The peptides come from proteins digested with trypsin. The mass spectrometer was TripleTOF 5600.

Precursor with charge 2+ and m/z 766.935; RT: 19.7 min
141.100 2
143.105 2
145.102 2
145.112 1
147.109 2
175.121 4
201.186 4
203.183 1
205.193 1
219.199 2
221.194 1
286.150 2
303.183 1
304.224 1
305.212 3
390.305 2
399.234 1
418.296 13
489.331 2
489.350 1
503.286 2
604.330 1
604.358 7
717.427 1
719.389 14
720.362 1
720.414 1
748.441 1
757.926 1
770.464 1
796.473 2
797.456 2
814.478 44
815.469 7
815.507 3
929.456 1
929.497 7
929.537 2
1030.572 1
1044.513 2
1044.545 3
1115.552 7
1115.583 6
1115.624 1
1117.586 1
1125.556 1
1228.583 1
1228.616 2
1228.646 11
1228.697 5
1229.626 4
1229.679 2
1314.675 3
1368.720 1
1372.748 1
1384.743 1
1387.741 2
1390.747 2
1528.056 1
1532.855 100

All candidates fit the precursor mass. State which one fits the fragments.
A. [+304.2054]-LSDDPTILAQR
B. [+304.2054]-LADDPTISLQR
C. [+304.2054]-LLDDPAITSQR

Candidate B, [+304.2054]-LADDPTISLQR. The number of matched b and y ions is 4 for A, 14 for B and 6 for C.

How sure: almost certain
Annotation: 175.121 -> y1; 286.150 -> y2-NH3; 303.183 -> y2; 305.212 -> intact tag; 390.305 -> a1; 399.234 -> y3-NH3; 418.296 -> b1; 489.331 -> b2; 503.286 -> y4; 604.358 -> b3; 717.427 -> y6; 719.389 -> b4; 757.926 -> precursor-H2O 2+; 796.473 -> y7-H2O; 797.456 -> y7-NH3; 814.478 -> y7; 929.497 -> y8; 1030.572 -> b7; 1044.545 -> y9; 1115.583 -> y10; 1117.586 -> b8; 1532.855 -> precursor